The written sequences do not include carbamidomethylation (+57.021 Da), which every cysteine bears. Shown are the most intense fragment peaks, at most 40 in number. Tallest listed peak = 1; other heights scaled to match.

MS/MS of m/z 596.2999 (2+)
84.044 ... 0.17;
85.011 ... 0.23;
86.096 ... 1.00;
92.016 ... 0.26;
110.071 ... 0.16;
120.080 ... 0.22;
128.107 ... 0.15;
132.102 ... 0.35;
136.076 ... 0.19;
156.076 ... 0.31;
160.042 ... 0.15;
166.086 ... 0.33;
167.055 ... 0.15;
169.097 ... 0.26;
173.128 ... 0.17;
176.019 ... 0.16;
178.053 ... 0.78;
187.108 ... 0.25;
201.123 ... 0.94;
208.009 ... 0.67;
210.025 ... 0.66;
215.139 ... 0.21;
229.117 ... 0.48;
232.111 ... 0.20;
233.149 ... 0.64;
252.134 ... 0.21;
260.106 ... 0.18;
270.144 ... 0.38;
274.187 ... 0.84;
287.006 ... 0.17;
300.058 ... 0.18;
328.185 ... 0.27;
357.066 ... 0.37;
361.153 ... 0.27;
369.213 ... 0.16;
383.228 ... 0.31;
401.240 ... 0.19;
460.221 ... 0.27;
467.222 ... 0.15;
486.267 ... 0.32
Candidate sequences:
1. DIVM[+15.9949]TQSPATL (confidence 0.99)
Modified residues: oxidation on M4; Calculated mass: 1190.5853 Da; Error: -0.0 ppm; Explained intensity: 39%; Backbone bonds with an ion: 5 of 10; Measured neutral mass: 1190.585 Da; Cleavage: one end was not made by the enzyme
Peak annotations: 84.044 (imm Q-NH3), 86.096 (imm L/I), 132.102 (y1), 201.123 (a2), 215.139 (y2-H2O), 229.117 (b2), 233.149 (y2), 252.134 (PAT-H2O internal), 270.144 (PAT internal), 328.185 (b3), 383.228 (y4-H2O), 401.240 (y4)

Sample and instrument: The sample was taken from Mus musculus. Conditions of this sample: strain: C57BL/6J; material: testis; time: 8 weeks of age; extract: calmodulin immunoprecipitation eluate. The protein sample was treated with trypsin for digestion. MS used: Q Exactive HF. Fragment m/z values are singly charged equivalents where a charge could be assigned, and as recorded otherwise.